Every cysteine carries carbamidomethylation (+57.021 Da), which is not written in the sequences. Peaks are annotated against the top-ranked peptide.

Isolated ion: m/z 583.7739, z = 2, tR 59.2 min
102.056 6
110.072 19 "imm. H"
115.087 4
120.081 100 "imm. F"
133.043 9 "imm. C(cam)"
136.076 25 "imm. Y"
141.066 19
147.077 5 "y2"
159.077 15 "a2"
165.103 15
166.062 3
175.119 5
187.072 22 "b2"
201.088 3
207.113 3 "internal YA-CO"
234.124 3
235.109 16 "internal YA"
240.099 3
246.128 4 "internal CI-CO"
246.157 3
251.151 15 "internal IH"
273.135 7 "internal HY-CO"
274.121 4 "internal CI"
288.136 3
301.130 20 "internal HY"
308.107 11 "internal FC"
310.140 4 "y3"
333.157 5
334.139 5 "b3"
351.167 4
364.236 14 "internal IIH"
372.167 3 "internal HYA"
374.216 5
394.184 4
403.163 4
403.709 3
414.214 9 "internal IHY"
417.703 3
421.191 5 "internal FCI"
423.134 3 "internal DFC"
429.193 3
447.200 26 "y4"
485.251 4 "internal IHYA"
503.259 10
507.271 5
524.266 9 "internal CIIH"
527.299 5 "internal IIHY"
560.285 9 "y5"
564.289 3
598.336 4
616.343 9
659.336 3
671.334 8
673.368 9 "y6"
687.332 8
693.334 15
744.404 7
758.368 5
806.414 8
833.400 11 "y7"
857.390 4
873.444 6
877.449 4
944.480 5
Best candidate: ADFCIIHYAG
ID confidence: 99%
Modified residues: only the fixed ones
Molecular formula: C53H75N13O15S
Calculated mass: 1165.5226 Da
Error: +9.1 ppm
Bonds covered: 7 of 9
Cleavage: one end was not made by the enzyme
Residues whose order the peaks leave open: A1-D2, A9-G10

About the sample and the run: The specimen is from Homo sapiens. Conditions of this sample: strain: SK-MEL-103; material: cells; treatment: bait: FLAG-S-NRAS Q61R; extract: tandem affinity purification (anti-FLAG then S-protein). Proteolysis: trypsin. Recorded with HCD fragmentation (instrument: Q Exactive).